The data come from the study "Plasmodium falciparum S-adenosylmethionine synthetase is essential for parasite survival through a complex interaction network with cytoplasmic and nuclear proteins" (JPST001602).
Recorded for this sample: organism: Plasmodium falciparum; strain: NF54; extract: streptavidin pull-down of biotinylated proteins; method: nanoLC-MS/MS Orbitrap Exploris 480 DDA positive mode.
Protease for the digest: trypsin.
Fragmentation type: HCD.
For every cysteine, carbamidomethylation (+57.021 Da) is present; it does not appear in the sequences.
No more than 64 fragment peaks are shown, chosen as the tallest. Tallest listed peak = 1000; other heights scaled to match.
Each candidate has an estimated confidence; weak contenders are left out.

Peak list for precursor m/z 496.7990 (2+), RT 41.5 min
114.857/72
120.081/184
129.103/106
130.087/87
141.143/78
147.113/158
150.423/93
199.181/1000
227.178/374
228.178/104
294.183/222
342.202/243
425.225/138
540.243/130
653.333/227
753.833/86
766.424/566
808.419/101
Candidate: IIILDMFK
Posterior probability: 99%
PTMs: none | Precursor mass error: +5.9 ppm | Share of listed intensity explained: 87% | Neutral mass: 991.583 Da | Order not fixed by the main ion series: none
Fragment annotation:
Imm-F: 120.081
y1-H2O: 129.103
y1-NH3: 130.087
y1: 147.113
a2: 199.181
b2: 227.178
y2: 294.183
int ILD: 342.202
y3: 425.225
y4: 540.243
y5: 653.333
y6: 766.424